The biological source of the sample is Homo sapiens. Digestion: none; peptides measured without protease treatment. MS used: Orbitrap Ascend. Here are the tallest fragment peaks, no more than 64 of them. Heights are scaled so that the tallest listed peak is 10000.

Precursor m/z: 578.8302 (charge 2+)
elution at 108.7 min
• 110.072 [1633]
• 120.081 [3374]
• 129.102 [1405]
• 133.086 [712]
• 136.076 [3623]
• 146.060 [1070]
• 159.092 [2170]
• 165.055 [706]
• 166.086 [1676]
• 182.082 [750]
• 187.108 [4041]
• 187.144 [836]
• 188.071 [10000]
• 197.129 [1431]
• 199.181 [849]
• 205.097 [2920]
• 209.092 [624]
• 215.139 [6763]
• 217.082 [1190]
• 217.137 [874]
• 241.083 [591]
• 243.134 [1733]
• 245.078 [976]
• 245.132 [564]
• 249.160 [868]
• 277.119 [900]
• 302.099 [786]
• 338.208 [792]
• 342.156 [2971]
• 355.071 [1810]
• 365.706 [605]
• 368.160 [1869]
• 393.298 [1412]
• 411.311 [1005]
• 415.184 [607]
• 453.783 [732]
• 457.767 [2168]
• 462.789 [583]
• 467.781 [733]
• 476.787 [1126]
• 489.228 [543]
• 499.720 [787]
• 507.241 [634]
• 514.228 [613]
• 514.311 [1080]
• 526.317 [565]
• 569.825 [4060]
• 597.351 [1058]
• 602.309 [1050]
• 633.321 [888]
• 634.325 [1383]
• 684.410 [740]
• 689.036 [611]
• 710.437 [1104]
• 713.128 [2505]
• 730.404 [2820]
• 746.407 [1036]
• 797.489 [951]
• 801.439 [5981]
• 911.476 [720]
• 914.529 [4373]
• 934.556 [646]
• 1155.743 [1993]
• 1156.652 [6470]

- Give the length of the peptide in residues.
  Peptide length = 9 residues.

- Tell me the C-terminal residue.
  W, that is, tryptophan.

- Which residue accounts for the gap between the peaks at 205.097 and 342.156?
  The gap equals 137.059 and corresponds to histidine (H), which has a residue mass of 137.059.

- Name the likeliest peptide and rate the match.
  {"EILAKFLHW": "99%"}

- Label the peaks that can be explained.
  immonium H at 110.072; immonium F at 120.081; immonium W at 159.092; y1 at 205.097; a2 at 215.139; b2 at 243.134; b3-H2O at 338.208; y2 at 342.156; y5^2 at 365.706; y7^2 at 457.767; b8-H2O^2 at 467.781; b8^2 at 476.787; y8^2 at 514.311; KFLH internal at 526.317; parent-H2O^2 at 569.825; y4 at 602.309; b6-H2O at 684.410; y5 at 730.404; b7-H2O at 797.489; y6 at 801.439; y7 at 914.529; b8-H2O at 934.556; parent at 1156.652

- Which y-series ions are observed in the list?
  y1, y2, y4, y5, y6, y7 and y8.